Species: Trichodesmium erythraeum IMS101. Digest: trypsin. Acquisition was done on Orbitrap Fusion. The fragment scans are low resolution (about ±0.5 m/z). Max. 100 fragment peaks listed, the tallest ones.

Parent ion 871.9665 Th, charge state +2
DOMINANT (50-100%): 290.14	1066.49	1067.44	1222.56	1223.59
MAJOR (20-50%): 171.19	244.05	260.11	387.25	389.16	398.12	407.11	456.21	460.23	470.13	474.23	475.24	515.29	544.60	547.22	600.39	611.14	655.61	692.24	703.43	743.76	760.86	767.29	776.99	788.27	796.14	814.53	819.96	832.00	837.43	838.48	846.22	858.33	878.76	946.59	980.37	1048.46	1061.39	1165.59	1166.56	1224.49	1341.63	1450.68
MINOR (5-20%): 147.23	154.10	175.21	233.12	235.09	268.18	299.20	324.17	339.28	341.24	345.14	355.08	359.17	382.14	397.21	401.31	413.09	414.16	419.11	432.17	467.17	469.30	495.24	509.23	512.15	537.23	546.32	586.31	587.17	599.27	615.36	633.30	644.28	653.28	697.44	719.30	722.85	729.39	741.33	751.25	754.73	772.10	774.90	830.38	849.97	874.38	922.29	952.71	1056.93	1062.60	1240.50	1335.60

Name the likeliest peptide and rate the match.
FAALAAHDGIVMASGALK
Estimated confidence: very high

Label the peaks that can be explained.
260.11,y2
290.14,b3
456.21,b5-H2O
474.23,b5
475.24,y5
546.32,y6
946.59,y10
1048.46,b11-H2O
1061.39,y11
1066.49,b11
1067.44,b11+i

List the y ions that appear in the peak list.
y2, y5, y6, y10 and y11.

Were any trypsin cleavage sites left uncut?
None were missed.

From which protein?
Fumarate hydratase class II (fumC, Q116C7), residues 270 to 287.